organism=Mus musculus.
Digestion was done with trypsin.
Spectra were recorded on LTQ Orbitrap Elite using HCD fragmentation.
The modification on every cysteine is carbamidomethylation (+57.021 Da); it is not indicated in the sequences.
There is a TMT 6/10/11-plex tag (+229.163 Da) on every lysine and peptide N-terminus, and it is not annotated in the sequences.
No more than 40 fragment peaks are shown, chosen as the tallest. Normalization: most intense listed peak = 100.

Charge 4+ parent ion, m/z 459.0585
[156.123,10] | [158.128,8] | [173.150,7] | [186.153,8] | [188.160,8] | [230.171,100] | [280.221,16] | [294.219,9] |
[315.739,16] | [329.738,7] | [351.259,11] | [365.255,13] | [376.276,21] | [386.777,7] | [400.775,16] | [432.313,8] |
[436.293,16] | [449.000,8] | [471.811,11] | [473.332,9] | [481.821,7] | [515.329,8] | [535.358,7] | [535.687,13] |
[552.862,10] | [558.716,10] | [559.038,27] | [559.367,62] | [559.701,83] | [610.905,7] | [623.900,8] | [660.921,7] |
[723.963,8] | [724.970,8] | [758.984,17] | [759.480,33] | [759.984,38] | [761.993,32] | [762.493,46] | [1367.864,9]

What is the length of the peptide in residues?
Number of residues: 10.

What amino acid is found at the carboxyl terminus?
Lysine, i.e. K.

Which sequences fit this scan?
  KAAAAASAKK (confidence 0.99)

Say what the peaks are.
| m/z | ion |
|---|---|
| 230.171 | whole tag |
| 294.219 | b1++ |
| 329.738 | b2++ |
| 365.255 | b3++ |
| 376.276 | y1 |
| 400.775 | b4++ |
| 436.293 | b5++ |
| 471.811 | b6++ |
| 481.821 | y5++ |
| 515.329 | b7++ |
| 552.862 | y7++ |
| 623.900 | y9++ |

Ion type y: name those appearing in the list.
y1, y5, y7 and y9.